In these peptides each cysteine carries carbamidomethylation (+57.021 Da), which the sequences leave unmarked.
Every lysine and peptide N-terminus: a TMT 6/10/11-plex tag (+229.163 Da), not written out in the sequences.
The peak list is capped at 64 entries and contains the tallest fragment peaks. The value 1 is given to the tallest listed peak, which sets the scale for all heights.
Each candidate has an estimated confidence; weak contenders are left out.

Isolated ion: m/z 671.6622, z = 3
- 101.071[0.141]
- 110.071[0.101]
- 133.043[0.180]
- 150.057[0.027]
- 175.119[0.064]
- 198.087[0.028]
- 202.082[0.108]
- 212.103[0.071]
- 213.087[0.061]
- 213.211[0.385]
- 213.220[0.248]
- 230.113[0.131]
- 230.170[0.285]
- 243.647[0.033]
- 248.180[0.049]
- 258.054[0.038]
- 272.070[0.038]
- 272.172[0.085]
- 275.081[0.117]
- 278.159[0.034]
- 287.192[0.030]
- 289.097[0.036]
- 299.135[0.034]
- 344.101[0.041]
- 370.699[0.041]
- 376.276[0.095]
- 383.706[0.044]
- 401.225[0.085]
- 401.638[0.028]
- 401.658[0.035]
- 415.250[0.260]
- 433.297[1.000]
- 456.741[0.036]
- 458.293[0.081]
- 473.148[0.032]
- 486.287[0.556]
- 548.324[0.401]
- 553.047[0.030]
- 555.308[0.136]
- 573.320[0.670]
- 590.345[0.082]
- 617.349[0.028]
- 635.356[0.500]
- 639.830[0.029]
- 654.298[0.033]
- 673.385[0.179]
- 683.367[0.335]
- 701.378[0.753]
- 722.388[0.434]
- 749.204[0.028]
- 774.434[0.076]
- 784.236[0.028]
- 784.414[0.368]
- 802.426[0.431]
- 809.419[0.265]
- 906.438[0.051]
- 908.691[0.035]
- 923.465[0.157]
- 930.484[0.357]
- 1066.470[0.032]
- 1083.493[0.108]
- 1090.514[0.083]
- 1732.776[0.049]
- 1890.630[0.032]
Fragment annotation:
101.07 → imm. Q
133.04 → imm. C(cam)
202.08 → int. NS
212.10 → int. QT-H2O
230.11 → int. QT
230.17 → whole tag
275.08 → int. CN
287.19 → b1
289.10 → int. QC
376.28 → y1
415.25 → b2
433.30 → y2
458.29 → a3
486.29 → b3
548.32 → y3
555.31 → b4-H2O
573.32 → b4
617.35 → y4-H2O
635.36 → y4
673.39 → a5
683.37 → b5-H2O
701.38 → b5
722.39 → y5
774.43 → a6
784.41 → b6-H2O
802.43 → b6
809.42 → y6
906.44 → y7-NH3
923.47 → y7
930.48 → b7
1066.47 → y8-NH3
1083.49 → y8
1090.51 → b8
Proposed sequence: GQASQTQCNSSSDGK (confidence 99%)
Theoretical neutral mass: 2011.9635 Da | Precursor mass error: +0.6 ppm | Cleavages seen: 14 of 14 | From protein: Grainyhead-like protein 2 homolog (GRHL2, Q6ISB3) | Location: 439-453 | Organism: Homo sapiens | Neutral mass: 2011.965 Da | Residues the ladder does not order: none

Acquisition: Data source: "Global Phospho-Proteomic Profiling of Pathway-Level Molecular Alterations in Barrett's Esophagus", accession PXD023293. The material is from Homo sapiens. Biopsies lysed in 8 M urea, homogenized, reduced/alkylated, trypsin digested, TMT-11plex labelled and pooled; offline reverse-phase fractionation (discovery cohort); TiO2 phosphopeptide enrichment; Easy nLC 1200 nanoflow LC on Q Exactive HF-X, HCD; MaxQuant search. Conditions of this sample: material: esophageal biopsy; multiplexed: Barrett's esophagus, paired adjacent normal and non-Barrett's control biopsies. Proteins were proteolysed with trypsin. Which instrument? Q Exactive HF-X. Fragments with a clear isotope pattern were recalculated as singly charged ions.